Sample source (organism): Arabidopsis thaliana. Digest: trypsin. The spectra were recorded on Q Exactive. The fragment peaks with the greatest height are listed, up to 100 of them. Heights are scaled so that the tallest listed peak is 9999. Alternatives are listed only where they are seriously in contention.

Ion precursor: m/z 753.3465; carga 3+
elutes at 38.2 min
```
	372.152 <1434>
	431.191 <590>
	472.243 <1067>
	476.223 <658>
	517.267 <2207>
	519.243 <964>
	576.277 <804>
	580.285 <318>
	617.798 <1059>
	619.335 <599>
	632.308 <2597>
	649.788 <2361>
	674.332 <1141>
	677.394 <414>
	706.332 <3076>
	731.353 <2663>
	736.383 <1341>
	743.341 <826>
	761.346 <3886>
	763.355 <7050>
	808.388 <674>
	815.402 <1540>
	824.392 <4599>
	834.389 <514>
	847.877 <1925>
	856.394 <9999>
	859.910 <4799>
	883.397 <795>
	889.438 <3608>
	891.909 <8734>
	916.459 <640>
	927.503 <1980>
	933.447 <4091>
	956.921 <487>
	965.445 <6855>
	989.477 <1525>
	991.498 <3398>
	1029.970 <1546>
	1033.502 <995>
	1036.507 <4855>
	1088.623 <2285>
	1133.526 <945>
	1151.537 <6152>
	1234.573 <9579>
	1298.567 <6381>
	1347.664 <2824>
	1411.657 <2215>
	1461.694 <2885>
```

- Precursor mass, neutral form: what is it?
  2257.018 Da, the result of (m/z minus 1.00728) times 3.

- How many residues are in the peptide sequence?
  It contains 19 residues.

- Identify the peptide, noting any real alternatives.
  GAAEFAWNIM[Oxidation]DFKEDQDVR
P(correct): 99%
Alternatives: none

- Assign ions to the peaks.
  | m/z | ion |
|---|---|
| 856.394 | y(13)(2+) |
| 1234.573 | y(10)-64 |
| 891.909 | y(14)(2+) |
| 763.355 | y(12)(2+) |
| 965.445 | y(15)(2+) |
| 1298.567 | y(10) |
| 1151.537 | y(9) |
| 1036.507 | y(8) |
| 859.910 | y(14)-64(2+) |
| 824.392 | y(13)-64(2+) |
| 933.447 | y(15)-64(2+) |
| 761.346 | y(6) |
| 889.438 | y(7) |
| 706.332 | y(11)(2+) |
| 1461.694 | y(12)-64 |
| 1347.664 | y(11)-64 |
| 731.353 | y(12)-64(2+) |
| 632.308 | y(5) |
| 649.788 | y(10)(2+) |
| 1411.657 | y(11) |
| 517.267 | y(4) |
| 847.877 | y(13)-17(2+) |
| 1029.970 | y(16)(2+) |
| 674.332 | y(11)-64(2+) |
| 1133.526 | y(9)-18 |
| 743.341 | y(6)-18 |
| 576.277 | y(9)(2+) |
| 883.397 | y(14)-17(2+) |
| 476.223 | b(5) |
| 956.921 | y(15)-17(2+) |

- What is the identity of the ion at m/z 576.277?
  At m/z 576.277 the ion is y(9)(2+), which denotes the last 9 residues (DFKEDQDVR), charge 2+.

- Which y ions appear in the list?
  y4, y5, y6, y7, y8, y9, y10, y11, y12, y13, y14, y15 and y16.

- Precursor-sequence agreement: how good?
  m/z (calc) = 753.3443; error = +3.0 ppm.